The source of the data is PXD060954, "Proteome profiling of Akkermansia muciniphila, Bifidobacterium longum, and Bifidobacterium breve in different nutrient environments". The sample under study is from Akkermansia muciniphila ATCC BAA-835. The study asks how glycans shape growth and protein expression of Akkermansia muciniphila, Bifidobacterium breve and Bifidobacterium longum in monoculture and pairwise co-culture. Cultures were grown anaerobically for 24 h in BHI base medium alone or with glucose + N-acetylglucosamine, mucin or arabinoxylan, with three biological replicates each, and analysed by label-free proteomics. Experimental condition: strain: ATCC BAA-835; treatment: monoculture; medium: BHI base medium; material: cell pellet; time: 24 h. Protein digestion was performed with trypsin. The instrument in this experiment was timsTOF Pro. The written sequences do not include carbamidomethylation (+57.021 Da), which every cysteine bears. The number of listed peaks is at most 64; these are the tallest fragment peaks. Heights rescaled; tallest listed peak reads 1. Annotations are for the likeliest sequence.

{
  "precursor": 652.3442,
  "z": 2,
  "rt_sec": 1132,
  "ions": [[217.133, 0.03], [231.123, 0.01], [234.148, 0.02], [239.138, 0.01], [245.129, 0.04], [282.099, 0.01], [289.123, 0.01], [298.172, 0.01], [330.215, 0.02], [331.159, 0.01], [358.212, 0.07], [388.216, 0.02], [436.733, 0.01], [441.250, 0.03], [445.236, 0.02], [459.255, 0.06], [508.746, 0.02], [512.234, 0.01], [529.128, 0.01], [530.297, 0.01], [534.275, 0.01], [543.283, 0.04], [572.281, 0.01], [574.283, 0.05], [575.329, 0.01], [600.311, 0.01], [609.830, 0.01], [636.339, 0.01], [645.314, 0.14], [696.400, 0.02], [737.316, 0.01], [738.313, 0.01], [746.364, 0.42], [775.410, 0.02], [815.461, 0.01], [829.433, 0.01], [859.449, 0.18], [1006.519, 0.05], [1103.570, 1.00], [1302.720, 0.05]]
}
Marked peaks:
1103.570,y11
746.364,y8
859.449,y9
645.314,y7
358.212,internal LPF
459.255,y5
1006.519,y10
574.283,y6
245.129,internal PF
543.283,y11-H2O++
441.250,y5-H2O
217.133,internal PF-CO
445.236,b4
388.216,y4
600.311,y12-NH3++
530.297,internal PFITA
298.172,b3
Putative peptide: SLPFITADASGPK, secure, 99%
Molecular formula: C59H94N14O19; Calculated monoisotopic mass: 1302.6820 Da; Intensity explained: 87%; Bond coverage: 8 of 12; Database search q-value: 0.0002; Protein match: Chaperone protein DnaK (dnaK, B2UKV6); Residues: 279-291; Protein's organism: Akkermansia muciniphila; Termini: one end was not made by the enzyme